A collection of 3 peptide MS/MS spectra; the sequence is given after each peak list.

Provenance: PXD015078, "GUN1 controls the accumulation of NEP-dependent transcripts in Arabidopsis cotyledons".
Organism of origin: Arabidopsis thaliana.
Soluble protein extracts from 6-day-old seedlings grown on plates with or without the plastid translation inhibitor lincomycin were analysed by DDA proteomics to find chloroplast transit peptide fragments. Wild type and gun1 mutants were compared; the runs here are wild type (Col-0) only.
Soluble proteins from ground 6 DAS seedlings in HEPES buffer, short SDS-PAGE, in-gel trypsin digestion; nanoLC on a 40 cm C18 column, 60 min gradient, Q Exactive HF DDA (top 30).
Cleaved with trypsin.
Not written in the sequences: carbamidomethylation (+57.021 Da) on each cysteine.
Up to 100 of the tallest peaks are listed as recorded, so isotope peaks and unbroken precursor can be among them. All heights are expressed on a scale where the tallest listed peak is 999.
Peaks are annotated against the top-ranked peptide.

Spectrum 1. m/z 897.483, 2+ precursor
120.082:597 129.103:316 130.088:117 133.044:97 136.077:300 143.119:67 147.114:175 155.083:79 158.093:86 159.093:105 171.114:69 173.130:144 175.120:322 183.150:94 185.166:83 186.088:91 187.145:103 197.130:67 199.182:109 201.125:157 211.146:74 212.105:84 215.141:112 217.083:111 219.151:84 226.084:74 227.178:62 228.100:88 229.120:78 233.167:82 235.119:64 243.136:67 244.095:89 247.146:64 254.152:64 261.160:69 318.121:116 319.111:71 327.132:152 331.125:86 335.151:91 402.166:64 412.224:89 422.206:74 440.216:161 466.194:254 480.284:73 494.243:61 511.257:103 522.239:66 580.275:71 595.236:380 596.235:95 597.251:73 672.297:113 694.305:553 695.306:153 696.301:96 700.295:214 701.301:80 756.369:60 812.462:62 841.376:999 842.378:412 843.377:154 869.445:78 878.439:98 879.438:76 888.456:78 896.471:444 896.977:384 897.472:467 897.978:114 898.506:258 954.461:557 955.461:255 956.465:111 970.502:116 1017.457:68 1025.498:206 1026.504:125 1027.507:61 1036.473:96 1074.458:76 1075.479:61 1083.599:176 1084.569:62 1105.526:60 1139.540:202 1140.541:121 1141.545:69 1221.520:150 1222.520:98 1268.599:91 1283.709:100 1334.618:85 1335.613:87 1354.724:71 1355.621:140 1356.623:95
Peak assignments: 147.114 y1 +K | 756.369 y6 | 869.445 y7 +L | 970.502 y8 +T | 1083.599 y9 +L | 1283.709 y11 +SL | 1354.724 y12 +A | 327.132 b3 +[-17.0265]-QQS | 440.216 b4 +L | 511.257 b5 +A | 129.103 y1-H2O | 130.088 y1-NH3 | 422.206 b4-H2O | 580.275 b6-H2O | 1268.599 b12-NH3 | 212.105 a2 | 412.224 a4 | 888.456 p-H2O 2+ | 133.044 C(cam) immonium | 136.077 Y immonium
Proposed peptides: {"[-17.0265]-QQSLASLLTLCSAYKK": "near certain, 99%"}
Monoisotopic mass: 1792.9393 Da
Measured neutral mass: 1792.951 Da

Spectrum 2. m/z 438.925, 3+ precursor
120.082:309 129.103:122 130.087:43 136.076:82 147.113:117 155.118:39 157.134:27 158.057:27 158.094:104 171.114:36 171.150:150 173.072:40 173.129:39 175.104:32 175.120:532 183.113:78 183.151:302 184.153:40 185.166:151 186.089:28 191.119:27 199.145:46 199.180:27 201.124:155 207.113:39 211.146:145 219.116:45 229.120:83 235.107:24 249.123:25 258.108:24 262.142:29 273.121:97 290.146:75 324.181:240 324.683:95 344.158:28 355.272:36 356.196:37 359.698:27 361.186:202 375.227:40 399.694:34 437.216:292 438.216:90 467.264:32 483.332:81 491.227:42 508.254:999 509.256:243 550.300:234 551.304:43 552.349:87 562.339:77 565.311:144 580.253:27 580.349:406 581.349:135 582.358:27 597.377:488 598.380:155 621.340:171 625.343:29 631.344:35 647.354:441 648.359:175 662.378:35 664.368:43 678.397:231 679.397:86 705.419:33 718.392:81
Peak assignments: 175.120 y1 +R | 290.146 y2 +D | 361.186 y3 +A | 508.254 y4 +F | 621.340 y5 +L | 718.392 y6 +P | 359.698 y6 2+ | 355.272 b3 +KLI | 483.332 b5 +AG | 597.377 b6 +N | 158.094 y1-NH3 | 273.121 y2-NH3 | 344.158 y3-NH3 | 491.227 y4-NH3 | 580.349 b6-NH3 | 183.151 internal PL-CO | 191.119 internal FA-CO | 211.146 internal PL | 219.116 internal FA | 356.196 internal IAGN | 120.082 F immonium | 184.153 internal PL-CO iso1 | 509.256 y4 iso1 | 581.349 b6-NH3 iso1 | 582.358 b6-NH3 iso2 | 598.380 b6 iso1
Proposed peptides: {"KLIAGNPLFADR": "near certain, 99%"}
Monoisotopic mass: 1313.7456 Da
Measured neutral mass: 1313.753 Da

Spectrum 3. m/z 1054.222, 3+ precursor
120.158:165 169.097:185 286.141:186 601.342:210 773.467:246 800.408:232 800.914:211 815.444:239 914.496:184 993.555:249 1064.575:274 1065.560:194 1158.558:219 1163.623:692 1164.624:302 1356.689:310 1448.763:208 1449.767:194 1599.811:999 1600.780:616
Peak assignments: 601.342 y6 | 815.444 y8 +DV | 914.496 y9 +V | 1158.558 y11 +ED | 1599.811 y16 | 800.408 y16 2+ | 1064.575 b10 | 1163.623 b11 +V | 1448.763 b14 +IGD | 169.097 internal PA | 286.141 internal IGD | 800.914 y16 2+ iso1 | 1164.624 b11 iso1 | 1449.767 b14 iso1
Proposed peptides: {"IPIVNPATEEVIGDIPAATTEDVDVAVNAAR": "very likely, 90%"}
Monoisotopic mass: 3159.6299 Da
Measured neutral mass: 3159.644 Da